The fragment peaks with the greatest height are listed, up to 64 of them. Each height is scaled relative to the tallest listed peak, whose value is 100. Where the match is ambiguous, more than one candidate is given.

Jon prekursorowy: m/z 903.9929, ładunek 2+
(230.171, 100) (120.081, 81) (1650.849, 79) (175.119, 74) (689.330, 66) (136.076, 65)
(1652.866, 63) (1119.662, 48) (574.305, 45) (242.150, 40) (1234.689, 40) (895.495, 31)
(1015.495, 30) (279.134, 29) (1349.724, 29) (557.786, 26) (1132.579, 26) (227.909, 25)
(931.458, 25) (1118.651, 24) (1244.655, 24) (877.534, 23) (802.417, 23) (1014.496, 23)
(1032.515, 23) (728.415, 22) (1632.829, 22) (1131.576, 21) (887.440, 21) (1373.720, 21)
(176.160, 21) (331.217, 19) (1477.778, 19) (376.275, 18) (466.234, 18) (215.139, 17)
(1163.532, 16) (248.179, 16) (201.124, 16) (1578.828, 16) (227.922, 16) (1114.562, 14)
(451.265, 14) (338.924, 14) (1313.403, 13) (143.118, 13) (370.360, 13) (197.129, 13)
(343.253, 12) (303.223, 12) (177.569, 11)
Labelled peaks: immonium F 120.08 | y1 175.12 | intact tag 230.17 | a1 303.22 | b1 331.22 | b3 574.31 | b4 689.33 | b5 802.42 | precursor-NH3++ 895.50 | b6 931.46 | b7-H2O 1014.50 | b7 1032.52 | b8-NH3 1114.56 | y9 1118.65 | b8 1131.58 | b8 isotope 1132.58 | b9 1244.66
Sequences that fit:
1) [TMT6plex]-TQDDIETVLQLFR	99%
PTMs: a TMT 6/10/11-plex tag on the N-terminus
Molecular formula: C77[13C]4H132N19[15N]O26
Mass error: -0.8 ppm
Bonds covered: 9 of 12
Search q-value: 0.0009
From protein: KN motif and ankyrin repeat domain-containing protein 2 (KANK2, Q63ZY3)
Protein positions: 715-727
Observed mass: 1805.971 Da

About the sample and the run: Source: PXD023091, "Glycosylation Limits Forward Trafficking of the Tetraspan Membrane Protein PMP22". The sample analysed here came from Homo sapiens. Sample details: strain: HEK293; material: cell lysate; treatment: anti-myc co-immunoprecipitation (PMP22 bait); extract: anti-myc immunoprecipitate; method: TMT 6-plex, MudPIT LC-MS/MS. For digestion, trypsin was used. Fragmentation type: HCD.